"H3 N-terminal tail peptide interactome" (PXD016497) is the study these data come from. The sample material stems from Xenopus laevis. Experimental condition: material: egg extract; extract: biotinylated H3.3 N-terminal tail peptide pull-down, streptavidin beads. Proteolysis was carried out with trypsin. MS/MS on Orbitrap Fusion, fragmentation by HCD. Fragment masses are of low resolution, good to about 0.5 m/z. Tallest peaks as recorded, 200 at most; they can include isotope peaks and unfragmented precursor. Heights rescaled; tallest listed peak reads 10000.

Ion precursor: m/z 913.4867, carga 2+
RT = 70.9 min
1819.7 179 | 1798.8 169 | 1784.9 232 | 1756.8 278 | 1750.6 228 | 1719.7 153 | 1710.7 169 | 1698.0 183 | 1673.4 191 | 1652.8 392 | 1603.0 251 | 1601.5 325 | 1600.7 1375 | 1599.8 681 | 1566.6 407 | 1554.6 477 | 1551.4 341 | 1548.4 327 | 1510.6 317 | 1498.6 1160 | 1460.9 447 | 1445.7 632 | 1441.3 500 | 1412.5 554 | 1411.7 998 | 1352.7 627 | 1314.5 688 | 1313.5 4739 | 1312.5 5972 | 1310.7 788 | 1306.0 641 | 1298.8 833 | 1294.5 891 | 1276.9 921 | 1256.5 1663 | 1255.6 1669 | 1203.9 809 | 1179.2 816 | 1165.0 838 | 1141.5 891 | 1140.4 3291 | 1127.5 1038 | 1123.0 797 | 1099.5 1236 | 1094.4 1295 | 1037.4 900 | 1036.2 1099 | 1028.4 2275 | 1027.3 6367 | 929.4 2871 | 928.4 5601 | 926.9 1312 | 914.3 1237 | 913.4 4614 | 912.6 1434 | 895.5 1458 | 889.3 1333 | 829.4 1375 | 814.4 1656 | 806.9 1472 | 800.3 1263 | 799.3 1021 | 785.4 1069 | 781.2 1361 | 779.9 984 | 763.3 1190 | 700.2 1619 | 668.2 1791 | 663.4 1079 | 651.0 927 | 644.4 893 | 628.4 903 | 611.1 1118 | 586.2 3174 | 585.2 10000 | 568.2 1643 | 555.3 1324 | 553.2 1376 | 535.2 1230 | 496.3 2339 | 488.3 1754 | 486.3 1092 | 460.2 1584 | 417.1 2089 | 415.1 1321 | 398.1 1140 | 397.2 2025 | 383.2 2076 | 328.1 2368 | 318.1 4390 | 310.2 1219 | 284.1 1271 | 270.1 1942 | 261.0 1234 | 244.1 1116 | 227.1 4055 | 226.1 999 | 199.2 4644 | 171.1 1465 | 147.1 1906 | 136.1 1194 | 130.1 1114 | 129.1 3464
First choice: LITSVGDIVNNDPAVGNK [99%]
Modified residues: none; Formula: C78H132N22O28; Monoisotopic mass: 1824.9581 Da; Precursor mass error: +0.4 ppm; Intensity explained: 63%; Backbone bonds with an ion: 16 of 17; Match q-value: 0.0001; Taxon: Xenopus laevis; Stretches of unproven order: none
Matched peaks: 129.1 [y1-H2O]; 147.1 [y1]; 199.2 [a2]; 227.1 [b2]; 261.0 [y2]; 310.2 [b3-H2O]; 318.1 [y3]; 328.1 [b3]; 397.2 [b4-H2O]; 415.1 [b4]; 417.1 [y4]; 486.3 [a5]; 488.3 [y5]; 496.3 [b5-H2O]; 553.2 [b6-H2O]; 568.2 [y6-NH3]; 585.2 [y6]; 586.2 [y6+i]; 628.4 [y12²⁺]; 668.2 [b7-H2O]; 700.2 [y7]; 781.2 [b8-H2O]; 799.3 [b8]; 800.3 [y16²⁺]; 814.4 [y8]; 928.4 [y9]; 929.4 [y9+i]; 1027.3 [y10]; 1028.4 [y10+i]; 1140.4 [y11]; 1141.5 [y11+i]; 1255.6 [y12]; 1256.5 [y12+i]; 1294.5 [y13-H2O]; 1310.7 [a13]; 1312.5 [y13]; 1313.5 [y13+i]; 1411.7 [y14]; 1412.5 [y14+i]; 1498.6 [y15]; 1599.8 [y16]